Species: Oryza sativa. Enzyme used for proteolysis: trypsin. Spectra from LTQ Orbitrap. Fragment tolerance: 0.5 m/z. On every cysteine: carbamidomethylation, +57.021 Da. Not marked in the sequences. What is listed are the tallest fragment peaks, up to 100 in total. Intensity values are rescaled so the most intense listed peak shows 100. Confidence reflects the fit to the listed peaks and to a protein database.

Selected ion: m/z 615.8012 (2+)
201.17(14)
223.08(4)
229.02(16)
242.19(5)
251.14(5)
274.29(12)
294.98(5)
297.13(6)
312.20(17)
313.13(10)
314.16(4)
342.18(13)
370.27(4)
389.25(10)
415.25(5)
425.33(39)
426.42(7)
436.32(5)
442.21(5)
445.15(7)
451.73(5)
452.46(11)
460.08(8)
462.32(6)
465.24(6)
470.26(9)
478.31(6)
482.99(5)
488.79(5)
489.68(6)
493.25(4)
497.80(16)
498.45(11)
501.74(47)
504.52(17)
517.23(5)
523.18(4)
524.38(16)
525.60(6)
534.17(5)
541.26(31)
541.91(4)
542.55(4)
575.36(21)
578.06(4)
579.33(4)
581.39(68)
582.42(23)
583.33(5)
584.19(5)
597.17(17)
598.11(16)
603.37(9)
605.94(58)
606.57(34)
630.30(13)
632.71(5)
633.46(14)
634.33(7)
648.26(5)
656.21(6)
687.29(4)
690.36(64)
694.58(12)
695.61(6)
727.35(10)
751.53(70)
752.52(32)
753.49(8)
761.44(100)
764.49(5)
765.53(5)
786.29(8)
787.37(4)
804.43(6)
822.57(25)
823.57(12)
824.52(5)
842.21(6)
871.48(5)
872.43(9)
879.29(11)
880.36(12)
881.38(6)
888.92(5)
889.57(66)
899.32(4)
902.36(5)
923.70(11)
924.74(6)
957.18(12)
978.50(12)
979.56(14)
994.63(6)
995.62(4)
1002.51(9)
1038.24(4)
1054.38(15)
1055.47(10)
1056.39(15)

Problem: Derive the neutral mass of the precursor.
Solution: The calculation (m/z − 1.00728) × 2 returns 1229.588 Da.

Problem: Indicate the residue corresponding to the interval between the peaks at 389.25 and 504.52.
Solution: The observed gap, 115.27, agrees with the residue mass of aspartate (D), 115.03.

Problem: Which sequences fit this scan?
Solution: {"DLLQADADDVR": "99%"}

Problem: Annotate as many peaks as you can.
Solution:
a2+ 201.17
b2+ 229.02
y2+ 274.29
b3+ 342.18
y3+ 389.25
b4-H2O+ 452.46
b4+ 470.26
y9++ 501.74
y4+ 504.52
b5-NH3+ 524.38
b5+ 541.26
y5+ 575.36
prec-H2O++ 606.57
y6+ 690.36
b7+ 727.35
y7+ 761.44
y8-H2O+ 871.48
y8-NH3+ 872.43
y8+ 889.57
y9+ 1002.51
b10+ 1056.39

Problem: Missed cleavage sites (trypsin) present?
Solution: No missed sites.

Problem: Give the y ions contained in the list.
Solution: y2, y3, y4, y5, y6, y7, y8 and y9.

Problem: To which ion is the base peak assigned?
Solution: m/z 761.44 is identified as y7+, representing the last 7 residues (ADADDVR), charge 1+.